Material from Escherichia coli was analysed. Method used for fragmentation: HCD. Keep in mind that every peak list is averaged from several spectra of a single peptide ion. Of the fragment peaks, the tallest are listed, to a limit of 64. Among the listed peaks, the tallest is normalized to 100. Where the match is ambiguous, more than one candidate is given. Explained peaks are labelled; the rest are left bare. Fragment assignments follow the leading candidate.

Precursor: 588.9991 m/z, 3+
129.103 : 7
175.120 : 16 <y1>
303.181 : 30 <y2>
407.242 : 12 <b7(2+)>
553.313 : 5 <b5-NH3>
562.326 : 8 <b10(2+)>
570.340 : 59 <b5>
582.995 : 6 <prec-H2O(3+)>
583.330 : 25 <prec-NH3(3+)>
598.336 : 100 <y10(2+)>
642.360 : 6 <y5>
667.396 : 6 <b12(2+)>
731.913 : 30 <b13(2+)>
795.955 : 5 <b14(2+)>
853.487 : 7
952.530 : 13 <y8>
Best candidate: RLKGDSRPVNPLEQR
Confidence in the match: highly likely
Elemental formula: C74H129N27O23; From protein: Bifunctional protein HldE (hldE, P76658); Species: Escherichia coli